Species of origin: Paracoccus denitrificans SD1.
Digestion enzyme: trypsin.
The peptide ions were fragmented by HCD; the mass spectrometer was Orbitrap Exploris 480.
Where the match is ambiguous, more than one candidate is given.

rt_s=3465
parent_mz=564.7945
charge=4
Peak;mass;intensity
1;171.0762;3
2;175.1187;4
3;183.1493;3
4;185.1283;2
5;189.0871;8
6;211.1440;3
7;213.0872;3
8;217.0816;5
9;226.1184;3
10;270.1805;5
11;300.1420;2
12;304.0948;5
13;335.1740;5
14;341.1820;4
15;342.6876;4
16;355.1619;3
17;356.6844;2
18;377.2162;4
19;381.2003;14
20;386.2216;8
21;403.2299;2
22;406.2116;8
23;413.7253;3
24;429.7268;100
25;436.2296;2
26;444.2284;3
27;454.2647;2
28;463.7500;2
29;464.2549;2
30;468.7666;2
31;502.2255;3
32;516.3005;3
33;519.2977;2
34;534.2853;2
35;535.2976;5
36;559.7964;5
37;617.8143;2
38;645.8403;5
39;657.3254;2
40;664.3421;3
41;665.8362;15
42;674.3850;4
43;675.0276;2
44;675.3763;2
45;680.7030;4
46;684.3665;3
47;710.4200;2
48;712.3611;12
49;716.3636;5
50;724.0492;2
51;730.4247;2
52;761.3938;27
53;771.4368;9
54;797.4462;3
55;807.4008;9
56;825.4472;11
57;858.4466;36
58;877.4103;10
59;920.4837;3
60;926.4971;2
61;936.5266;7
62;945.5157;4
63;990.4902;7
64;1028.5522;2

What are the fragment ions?
335.1740 y3+ +GMK | 406.2116 y4+ +A | 519.2977 y5+ +I | 877.4103 y8+ +DEN | 990.4902 y9+ +I | 559.7964 y10++ +K | 665.8362 y12++ +PD | 444.2284 y12+++ | 716.3636 y13++ +T | 680.7030 y18+++ | 217.0816 b2+ +SE | 502.2255 b4+ +ER | 300.1420 b5++ +P | 712.3611 b6+ +L | 356.6844 b6++ | 825.4472 b7+ +L | 926.4971 b8+ +T | 463.7500 b8++ | 657.3254 y12-NH3++ | 189.0871 a2+ | 684.3665 a6+ | 797.4462 a7+ | 341.1820 int(PDK) | 454.2647 int(PDKI) | 464.2549 b8++ isotope

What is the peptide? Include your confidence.
SEERPLLTPDKIDENIAGMK - near certain, 99%
Apparently also in the isolation window: VGLPPEVFNR (2+, m/z 564.31): 175.1187 y1+ | 270.1805 b3+ | 436.2296 y3+ | 535.2976 y4+ | 664.3421 y5+ | 761.3938 y6+ | 858.4466 y7+ | 1028.5522 y9+